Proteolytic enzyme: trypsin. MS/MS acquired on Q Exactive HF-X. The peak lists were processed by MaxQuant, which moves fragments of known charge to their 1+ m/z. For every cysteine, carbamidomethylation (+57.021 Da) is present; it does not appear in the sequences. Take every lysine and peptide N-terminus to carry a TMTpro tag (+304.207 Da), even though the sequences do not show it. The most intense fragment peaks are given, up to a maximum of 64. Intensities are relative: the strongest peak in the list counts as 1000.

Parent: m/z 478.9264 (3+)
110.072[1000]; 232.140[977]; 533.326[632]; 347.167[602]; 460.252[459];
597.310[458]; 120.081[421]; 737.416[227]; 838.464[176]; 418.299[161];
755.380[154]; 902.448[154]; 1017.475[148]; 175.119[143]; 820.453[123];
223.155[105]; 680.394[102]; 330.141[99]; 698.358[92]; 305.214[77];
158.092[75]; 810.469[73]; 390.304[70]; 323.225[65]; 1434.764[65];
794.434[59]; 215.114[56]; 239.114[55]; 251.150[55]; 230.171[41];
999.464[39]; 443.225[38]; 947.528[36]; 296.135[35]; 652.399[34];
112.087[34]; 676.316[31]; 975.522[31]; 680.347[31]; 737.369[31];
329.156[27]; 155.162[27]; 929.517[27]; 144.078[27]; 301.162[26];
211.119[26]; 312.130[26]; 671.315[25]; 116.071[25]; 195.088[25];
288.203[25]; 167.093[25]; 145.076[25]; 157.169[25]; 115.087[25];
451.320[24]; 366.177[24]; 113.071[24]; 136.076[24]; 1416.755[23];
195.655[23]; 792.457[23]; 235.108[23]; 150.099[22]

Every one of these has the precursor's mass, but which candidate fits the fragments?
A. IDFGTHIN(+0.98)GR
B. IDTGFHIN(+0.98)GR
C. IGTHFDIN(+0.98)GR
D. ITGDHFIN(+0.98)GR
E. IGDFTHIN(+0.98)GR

A; IDFGTHIN(+0.98)GR.

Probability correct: 99%
Peak assignments:
110.072  immonium H
232.140  y2
533.326  b2
347.167  y3
460.252  y4
597.310  y5
120.081  immonium F
737.416  b4
838.464  b5
418.299  b1
755.380  y7
902.448  y8
1017.475  y9
175.119  y1
820.453  b5-18
223.155  int HI-28
680.394  b3
330.141  y3-17
698.358  y6
305.214  whole tag
158.092  y1-17
810.469  a5
390.304  a1
1434.764  prec
215.114  y2-17
239.114  int TH
251.150  int HI
999.464  y9-18
443.225  y4-17
947.528  a6
296.135  int GTH
652.399  a3
112.087  immonium R-17
975.522  b6
680.347  y6-18
737.369  y7-18
329.156  y3-18
211.119  int TH-28
366.177  int HIN(+0.98)